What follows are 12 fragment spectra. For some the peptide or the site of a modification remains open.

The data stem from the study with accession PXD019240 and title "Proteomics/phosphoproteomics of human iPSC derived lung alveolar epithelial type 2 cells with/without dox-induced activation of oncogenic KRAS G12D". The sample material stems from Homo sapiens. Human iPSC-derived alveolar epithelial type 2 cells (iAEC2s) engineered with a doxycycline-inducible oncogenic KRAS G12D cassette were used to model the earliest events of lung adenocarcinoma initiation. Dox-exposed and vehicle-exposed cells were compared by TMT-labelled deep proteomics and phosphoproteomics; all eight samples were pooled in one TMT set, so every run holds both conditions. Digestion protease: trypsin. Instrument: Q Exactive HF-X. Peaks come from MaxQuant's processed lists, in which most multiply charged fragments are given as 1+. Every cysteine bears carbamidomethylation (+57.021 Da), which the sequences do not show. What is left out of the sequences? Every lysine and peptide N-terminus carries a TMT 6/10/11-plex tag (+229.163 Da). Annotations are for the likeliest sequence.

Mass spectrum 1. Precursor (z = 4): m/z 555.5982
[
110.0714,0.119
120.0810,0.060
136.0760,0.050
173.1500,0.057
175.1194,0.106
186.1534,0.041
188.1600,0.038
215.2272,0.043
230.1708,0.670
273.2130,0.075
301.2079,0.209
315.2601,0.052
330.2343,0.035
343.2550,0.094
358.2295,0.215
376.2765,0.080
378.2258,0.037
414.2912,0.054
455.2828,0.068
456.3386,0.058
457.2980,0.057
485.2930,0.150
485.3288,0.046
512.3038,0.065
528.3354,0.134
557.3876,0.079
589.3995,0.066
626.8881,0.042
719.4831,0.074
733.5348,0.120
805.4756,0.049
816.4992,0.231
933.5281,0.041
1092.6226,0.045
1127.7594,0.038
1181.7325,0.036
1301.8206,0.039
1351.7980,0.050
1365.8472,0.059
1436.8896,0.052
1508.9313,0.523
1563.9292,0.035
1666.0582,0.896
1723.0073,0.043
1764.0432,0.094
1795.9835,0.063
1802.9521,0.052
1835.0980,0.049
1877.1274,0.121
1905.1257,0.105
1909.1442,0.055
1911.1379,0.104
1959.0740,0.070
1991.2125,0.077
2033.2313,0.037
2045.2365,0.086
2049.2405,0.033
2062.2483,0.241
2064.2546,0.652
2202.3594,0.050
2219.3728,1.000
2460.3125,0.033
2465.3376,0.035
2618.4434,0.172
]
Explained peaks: y1 at 175.1194 | y3 at 589.3995 | y5 at 805.4756 | y8 at 1092.6226 | y10 at 1563.9292 | y12 at 1764.0432 | y13 at 1877.1274 | b1 at 343.2550 | b2 at 456.3386 | b3 at 557.3876 | b6 at 1127.7594 | b8 at 1301.8206 | a1 at 315.2601 | parent at 2219.3728 | tag ion at 230.1708
Rank 1: LLTVNKSSLSEKGR
ID confidence: probable, 90%
Chemical formula: C89[13C]12H178N23[15N]3O28 | Species: Homo sapiens

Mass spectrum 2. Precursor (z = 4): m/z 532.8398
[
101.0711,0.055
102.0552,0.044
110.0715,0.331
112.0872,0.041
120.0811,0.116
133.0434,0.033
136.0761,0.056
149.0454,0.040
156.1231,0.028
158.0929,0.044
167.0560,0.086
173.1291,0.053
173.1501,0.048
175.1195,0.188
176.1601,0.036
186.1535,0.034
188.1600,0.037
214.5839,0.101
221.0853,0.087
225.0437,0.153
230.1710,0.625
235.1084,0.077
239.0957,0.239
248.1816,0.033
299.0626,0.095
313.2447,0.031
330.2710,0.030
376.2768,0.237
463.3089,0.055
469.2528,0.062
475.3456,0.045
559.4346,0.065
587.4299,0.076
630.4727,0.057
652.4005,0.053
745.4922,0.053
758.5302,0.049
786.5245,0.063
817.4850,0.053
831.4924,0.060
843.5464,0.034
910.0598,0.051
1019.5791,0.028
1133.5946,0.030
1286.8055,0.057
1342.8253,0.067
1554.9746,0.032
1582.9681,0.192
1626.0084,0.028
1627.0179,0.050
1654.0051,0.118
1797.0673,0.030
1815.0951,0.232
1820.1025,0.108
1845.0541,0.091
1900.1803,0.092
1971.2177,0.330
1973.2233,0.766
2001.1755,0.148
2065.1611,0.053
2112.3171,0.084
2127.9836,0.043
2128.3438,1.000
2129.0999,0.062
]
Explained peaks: y1 at 376.2768 | y2 at 475.3456 | y7 at 831.4924 | y10 at 1342.8253 | b1 at 587.4299 | b3 at 786.5245 | b4 at 843.5464 | b10 at 1582.9681 | b11 at 1654.0051 | a1 at 559.4346 | a2 at 630.4727 | a3 at 758.5302 | a10 at 1554.9746 | a11 at 1626.0084 | parent at 2128.3438 | immonium Q at 101.0711 | tag ion at 230.1710 | a11 iso1 at 1627.0179
Rank 1: KAQGPKGGGNAVK
ID confidence: probable, 90%
Chemical formula: C83[13C]16H170N22[15N]4O24 | Species: Homo sapiens

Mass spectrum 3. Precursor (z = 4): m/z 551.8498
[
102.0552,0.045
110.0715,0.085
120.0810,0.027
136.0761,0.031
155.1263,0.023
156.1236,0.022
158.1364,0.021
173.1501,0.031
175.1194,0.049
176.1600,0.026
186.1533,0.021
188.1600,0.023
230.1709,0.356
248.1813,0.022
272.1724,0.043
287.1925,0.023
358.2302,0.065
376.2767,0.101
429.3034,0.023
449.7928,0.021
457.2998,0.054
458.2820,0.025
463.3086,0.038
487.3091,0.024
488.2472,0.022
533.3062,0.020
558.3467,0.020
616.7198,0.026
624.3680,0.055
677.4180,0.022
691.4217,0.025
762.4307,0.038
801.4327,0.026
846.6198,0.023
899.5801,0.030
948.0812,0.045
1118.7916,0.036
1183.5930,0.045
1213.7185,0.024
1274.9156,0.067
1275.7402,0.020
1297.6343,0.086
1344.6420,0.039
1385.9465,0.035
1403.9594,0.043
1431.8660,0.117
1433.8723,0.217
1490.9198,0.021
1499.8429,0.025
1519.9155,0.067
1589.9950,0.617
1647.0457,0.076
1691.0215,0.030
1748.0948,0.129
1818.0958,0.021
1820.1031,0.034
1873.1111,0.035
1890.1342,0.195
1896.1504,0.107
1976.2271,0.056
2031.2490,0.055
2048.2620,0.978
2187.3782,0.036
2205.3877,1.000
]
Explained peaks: y1 at 376.2767 | y3 at 846.6198 | y5 at 1274.9156 | y6 at 1403.9594 | y9 at 1647.0457 | y10 at 1748.0948 | b1 at 287.1925 | b2 at 358.2302 | b3 at 457.2998 | b4 at 558.3467 | b7 at 801.4327 | y6-H2O at 1385.9465 | a3 at 429.3034 | immonium E at 102.0552 | tag ion at 230.1709
Rank 1: GAVTGGEEAKLKK
ID confidence: secure, 99%
Chemical formula: C87[13C]16H178N20[15N]4O27 | Species: Homo sapiens

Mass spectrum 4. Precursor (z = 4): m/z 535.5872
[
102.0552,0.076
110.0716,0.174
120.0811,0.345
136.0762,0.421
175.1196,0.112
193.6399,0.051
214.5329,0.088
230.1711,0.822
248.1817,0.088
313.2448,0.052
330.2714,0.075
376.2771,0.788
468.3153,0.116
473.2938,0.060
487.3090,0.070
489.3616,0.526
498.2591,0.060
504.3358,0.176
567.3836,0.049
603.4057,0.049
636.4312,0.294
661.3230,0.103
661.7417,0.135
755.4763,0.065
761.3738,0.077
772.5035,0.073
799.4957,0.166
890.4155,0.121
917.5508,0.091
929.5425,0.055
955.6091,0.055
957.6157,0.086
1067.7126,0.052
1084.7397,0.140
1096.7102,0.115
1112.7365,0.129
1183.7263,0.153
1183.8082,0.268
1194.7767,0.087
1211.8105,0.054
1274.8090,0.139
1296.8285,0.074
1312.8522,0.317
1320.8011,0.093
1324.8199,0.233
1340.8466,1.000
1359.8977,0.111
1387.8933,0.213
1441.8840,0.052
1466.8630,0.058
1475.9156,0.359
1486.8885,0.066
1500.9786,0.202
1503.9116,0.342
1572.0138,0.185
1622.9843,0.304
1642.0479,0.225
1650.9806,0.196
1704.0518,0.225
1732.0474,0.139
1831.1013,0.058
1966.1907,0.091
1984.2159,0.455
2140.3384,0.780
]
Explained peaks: y1 at 376.2771 | y2 at 489.3616 | y3 at 636.4312 | y4 at 799.4957 | y8 at 1441.8840 | b1²⁺ at 193.6399 | b5 at 755.4763 | b6 at 1112.7365 | b7 at 1211.8105 | b8 at 1340.8466 | b9 at 1503.9116 | b10 at 1650.9806 | b2-NH3 at 468.3153 | b3-NH3 at 567.3836 | b7-NH3 at 1194.7767 | b9-NH3 at 1486.8885 | a6 at 1084.7397 | a7 at 1183.8082 | a8 at 1312.8522 | a9 at 1475.9156 | a10 at 1622.9843 | immonium E at 102.0552 | immonium F at 120.0811 | immonium Y at 136.0762 | tag ion at 230.1711
Rank 1: RVVNGKVEYFLK
ID confidence: secure, 99%
Chemical formula: C92[13C]12H170N21[15N]3O23 | Species: Homo sapiens

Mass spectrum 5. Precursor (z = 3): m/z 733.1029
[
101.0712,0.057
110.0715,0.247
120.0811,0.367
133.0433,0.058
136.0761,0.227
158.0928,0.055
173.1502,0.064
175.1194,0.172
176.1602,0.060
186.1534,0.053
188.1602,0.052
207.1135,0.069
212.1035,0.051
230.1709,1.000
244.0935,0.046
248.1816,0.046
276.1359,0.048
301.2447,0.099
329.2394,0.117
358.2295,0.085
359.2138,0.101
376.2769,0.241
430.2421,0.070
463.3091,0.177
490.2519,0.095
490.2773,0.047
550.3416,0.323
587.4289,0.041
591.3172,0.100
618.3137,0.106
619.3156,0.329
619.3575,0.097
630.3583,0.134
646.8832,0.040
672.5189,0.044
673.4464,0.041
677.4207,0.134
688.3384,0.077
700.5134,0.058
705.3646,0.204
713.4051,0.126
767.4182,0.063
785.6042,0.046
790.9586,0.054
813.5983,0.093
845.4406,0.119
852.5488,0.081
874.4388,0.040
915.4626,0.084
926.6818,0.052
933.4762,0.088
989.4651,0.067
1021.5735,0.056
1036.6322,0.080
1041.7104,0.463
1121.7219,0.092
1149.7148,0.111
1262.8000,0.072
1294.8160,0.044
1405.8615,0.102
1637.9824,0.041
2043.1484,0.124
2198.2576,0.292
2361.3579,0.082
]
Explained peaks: y1 at 376.2769 | y4 at 677.4207 | immonium Q at 101.0712 | immonium F at 120.0811 | tag ion at 230.1709
Rank 1: TNAIKQTFSAPGFK
ID confidence: uncertain, 60%
Runners-up: KIILSDEGKMYGR (outside chance, 10%)
More than one peptide fits the precursor and some of the fragments.

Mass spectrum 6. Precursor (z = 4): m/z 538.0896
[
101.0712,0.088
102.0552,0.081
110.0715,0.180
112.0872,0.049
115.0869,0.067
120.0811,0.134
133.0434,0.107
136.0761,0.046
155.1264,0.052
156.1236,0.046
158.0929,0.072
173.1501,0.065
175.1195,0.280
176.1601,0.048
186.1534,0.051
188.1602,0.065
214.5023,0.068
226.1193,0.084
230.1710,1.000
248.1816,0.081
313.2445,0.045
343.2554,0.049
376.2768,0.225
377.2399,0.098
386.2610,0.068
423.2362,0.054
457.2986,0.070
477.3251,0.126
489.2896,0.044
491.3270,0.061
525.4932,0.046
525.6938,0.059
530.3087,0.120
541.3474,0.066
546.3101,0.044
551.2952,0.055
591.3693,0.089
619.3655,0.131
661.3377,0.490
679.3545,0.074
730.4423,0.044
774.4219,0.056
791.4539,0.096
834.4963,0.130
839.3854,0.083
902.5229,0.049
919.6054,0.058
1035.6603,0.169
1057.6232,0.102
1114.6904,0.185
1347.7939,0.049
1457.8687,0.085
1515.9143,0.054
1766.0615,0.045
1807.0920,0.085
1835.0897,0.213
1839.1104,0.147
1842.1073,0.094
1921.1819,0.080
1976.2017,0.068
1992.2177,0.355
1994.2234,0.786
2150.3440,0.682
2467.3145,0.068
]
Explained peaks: y1 at 376.2768 | y4 at 591.3693 | y6 at 1035.6603 | y11 at 1807.0920 | b1 at 343.2554 | b6 at 1114.6904 | b5-H2O²⁺ at 491.3270 | immonium E at 102.0552 | tag ion at 230.1710
Rank 1: LGKLEDSKGASK
ID confidence: probable, 90%
Chemical formula: C84[13C]16H173N19[15N]4O27 | Species: Homo sapiens

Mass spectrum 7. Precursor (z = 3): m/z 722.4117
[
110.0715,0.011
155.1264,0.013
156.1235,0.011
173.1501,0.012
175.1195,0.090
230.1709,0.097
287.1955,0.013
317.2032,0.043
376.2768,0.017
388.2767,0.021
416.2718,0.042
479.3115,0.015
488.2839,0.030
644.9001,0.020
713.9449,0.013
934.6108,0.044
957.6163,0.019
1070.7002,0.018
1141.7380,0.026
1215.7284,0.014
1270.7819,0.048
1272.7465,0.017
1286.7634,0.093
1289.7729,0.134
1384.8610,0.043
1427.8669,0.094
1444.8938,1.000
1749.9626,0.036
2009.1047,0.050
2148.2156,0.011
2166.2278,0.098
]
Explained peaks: y1 at 376.2768 | y4 at 934.6108 | y11 at 1749.9626 | b1 at 317.2032 | b2 at 416.2718 | a2 at 388.2767 | tag ion at 230.1709
Rank 1: SVPTTQCLDNSKK
ID confidence: probable, 90%
Chemical formula: C84[13C]12H164N21[15N]3O29S | Species: Homo sapiens

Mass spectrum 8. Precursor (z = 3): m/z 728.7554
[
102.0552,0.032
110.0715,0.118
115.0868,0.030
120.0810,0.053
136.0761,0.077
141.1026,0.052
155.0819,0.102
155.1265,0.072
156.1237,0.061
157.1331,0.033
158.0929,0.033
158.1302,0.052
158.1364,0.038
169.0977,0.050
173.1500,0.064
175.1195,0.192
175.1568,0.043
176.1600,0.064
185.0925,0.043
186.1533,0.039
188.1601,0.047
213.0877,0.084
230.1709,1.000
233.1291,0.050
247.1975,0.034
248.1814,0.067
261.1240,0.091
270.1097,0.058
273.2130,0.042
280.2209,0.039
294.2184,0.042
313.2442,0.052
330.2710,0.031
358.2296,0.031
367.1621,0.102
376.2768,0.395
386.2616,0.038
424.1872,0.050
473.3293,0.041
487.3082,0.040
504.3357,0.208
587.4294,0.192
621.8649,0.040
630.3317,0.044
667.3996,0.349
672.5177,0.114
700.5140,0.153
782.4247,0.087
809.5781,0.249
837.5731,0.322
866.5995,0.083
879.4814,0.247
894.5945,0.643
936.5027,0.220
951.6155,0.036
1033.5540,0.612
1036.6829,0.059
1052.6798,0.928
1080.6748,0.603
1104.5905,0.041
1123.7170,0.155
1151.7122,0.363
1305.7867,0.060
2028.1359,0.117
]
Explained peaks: y1 at 376.2768 | y2 at 504.3357 | y3 at 667.3996 | y4 at 782.4247 | y5 at 879.4814 | y6 at 936.5027 | y7 at 1033.5540 | y8 at 1104.5905 | b1 at 587.4294 | b1²⁺ at 294.2184 | b2 at 700.5140 | b3 at 837.5731 | b4 at 894.5945 | b5 at 1080.6748 | b6 at 1151.7122 | b8 at 1305.7867 | y2-NH3 at 487.3082 | a2 at 672.5177 | a3 at 809.5781 | a4 at 866.5995 | a5 at 1052.6798 | a6 at 1123.7170 | int AP-CO at 141.1026 | int PG at 155.0819 | int AP at 169.0977 | int PD-CO at 185.0925 | int PD at 213.0877 | int GPD at 270.1097 | int PGPD at 367.1621 | immonium H at 110.0715 | immonium Y at 136.0761 | tag ion at 230.1709
Rank 1: KLHGWAPGPDYQK
ID confidence: secure, 99%
Chemical formula: C94[13C]12H161N22[15N]3O24 | Species: Homo sapiens

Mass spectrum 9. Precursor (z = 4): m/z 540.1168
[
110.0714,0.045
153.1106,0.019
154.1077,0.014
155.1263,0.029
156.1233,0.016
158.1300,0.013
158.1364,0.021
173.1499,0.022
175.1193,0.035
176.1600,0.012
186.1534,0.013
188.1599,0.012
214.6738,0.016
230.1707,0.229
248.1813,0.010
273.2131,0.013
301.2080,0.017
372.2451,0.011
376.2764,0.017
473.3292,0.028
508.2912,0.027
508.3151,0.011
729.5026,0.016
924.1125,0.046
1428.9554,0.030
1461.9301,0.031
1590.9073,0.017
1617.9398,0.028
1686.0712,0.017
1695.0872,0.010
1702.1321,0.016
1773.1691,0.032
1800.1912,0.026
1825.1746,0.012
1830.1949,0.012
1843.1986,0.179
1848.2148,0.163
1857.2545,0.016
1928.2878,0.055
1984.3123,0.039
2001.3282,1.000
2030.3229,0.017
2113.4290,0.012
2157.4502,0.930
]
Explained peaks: y1 at 376.2764 | y2 at 473.3292 | y7 at 1428.9554 | y9 at 1857.2545 | b1 at 301.2080 | b2 at 372.2451 | b3 at 729.5026 | a1 at 273.2131 | parent at 2157.4502 | tag ion at 230.1707
Rank 1: AAKPKSGKPK
ID confidence: probable, 90%
Chemical formula: C85[13C]20H182N19[15N]5O22 | Species: Homo sapiens

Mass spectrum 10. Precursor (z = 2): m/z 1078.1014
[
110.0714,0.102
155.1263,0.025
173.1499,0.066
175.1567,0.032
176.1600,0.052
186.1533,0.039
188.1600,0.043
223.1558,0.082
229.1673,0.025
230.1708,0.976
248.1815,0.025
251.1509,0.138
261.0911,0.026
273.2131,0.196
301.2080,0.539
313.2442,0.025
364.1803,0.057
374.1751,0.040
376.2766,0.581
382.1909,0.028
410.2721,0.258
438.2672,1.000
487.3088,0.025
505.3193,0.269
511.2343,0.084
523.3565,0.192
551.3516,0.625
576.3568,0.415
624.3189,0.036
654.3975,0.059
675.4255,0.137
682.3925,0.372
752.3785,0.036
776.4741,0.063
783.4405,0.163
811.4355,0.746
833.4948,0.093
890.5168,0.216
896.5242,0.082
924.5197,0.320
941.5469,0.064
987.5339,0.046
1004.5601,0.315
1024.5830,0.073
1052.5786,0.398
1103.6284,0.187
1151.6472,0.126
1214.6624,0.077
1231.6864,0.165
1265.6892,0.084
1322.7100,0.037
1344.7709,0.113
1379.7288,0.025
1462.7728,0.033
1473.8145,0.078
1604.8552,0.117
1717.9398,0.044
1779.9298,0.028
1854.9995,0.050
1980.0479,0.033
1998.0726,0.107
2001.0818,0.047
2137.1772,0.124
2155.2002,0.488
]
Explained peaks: y1 at 376.2766 | y2 at 505.3193 | y3 at 576.3568 | y4 at 675.4255 | y5 at 776.4741 | y6 at 833.4948 | y7 at 890.5168 | y8 at 1004.5601 | y9 at 1103.6284 | y10 at 1231.6864 | y11 at 1344.7709 | y12 at 1473.8145 | y13 at 1604.8552 | y14 at 1717.9398 | y15 at 1854.9995 | b1 at 301.2080 | b2 at 438.2672 | b3 at 551.3516 | b4 at 682.3925 | b5 at 811.4355 | b6 at 924.5197 | b7 at 1052.5786 | b8 at 1151.6472 | b9 at 1265.6892 | b10 at 1322.7100 | b11 at 1379.7288 | b15 at 1779.9298 | y2-H2O at 487.3088 | y8-NH3 at 987.5339 | y10-NH3 at 1214.6624 | b12-H2O at 1462.7728 | a1 at 273.2131 | a2 at 410.2721 | a3 at 523.3565 | a4 at 654.3975 | a5 at 783.4405 | a6 at 896.5242 | a7 at 1024.5830 | parent at 2155.2002 | int HL-CO at 223.1558 | int HL at 251.1509 | int ME at 261.0911 | int LME at 374.1751 | int HLM at 382.1909 | int HLME at 511.2343 | immonium H at 110.0714 | tag ion at 230.1708
Rank 1: AHLMEIQVNGGTVAEK
ID confidence: secure, 99%
Chemical formula: C88[13C]8H161N23[15N]2O28S | Species: Homo sapiens

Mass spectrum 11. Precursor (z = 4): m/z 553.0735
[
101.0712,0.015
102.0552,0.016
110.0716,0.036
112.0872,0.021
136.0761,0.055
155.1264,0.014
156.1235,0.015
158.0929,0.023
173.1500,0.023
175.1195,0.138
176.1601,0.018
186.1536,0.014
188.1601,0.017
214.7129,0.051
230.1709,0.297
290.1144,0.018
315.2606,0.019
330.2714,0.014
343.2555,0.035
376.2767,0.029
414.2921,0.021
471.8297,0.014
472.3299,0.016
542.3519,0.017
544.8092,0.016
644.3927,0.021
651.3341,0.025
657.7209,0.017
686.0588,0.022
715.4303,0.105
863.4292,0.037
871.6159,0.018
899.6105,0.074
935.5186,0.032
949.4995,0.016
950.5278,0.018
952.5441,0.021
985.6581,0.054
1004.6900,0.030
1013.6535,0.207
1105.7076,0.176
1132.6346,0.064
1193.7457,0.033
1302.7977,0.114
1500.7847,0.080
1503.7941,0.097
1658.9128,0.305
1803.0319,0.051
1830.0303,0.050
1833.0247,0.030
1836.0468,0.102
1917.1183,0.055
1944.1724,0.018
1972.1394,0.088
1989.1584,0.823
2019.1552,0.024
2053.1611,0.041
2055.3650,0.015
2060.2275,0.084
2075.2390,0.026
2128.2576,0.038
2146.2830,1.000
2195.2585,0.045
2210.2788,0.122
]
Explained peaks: y1 at 175.1195 | y5 at 952.5441 | b1 at 343.2555 | b2 at 414.2921 | b3 at 542.3519 | b4 at 899.6105 | b5 at 1013.6535 | y1-NH3 at 158.0929 | y3-NH3 at 644.3927 | y5-NH3 at 935.5186 | y7-CH4SO at 1132.6346 | y11-CH4SO at 1803.0319 | b7-CH4SO at 1193.7457 | a1 at 315.2606 | a4 at 871.6159 | a5 at 985.6581 | immonium Q at 101.0712 | immonium E at 102.0552 | immonium R-NH3 at 112.0872 | immonium Y at 136.0761 | tag ion at 230.1709
Rank 1: LAQKNPM(+15.99)YQKER
ID confidence: probable, 90%
Chemical formula: C89[13C]12H168N23[15N]3O26S | Species: Homo sapiens

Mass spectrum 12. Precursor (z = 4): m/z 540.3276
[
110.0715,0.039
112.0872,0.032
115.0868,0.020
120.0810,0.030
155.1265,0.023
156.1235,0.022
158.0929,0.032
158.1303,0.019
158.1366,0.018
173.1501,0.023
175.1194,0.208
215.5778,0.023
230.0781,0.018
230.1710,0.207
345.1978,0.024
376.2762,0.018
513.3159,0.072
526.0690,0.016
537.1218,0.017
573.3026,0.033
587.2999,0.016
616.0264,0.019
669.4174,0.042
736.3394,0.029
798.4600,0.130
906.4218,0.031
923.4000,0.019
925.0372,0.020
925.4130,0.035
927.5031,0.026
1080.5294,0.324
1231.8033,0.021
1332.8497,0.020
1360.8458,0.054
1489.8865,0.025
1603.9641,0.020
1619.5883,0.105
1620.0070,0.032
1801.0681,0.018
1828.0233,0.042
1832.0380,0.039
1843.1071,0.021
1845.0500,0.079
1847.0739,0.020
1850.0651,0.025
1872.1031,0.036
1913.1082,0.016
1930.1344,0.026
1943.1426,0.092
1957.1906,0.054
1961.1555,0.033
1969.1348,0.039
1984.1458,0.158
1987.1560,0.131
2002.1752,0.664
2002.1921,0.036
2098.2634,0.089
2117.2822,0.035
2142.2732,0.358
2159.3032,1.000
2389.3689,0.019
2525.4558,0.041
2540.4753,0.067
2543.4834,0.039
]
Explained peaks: y1 at 175.1194 | y4 at 513.3159 | y5 at 669.4174 | y6 at 798.4600 | y7 at 927.5031 | b5 at 1231.8033 | b6 at 1360.8458 | b7 at 1489.8865 | y1-NH3 at 158.0929 | a6 at 1332.8497 | immonium R-NH3 at 112.0872 | tag ion at 230.1710
Rank 1: SKAKEEERPQIR
ID confidence: probable, 90%
Chemical formula: C85[13C]12H167N24[15N]3O27 | Species: Homo sapiens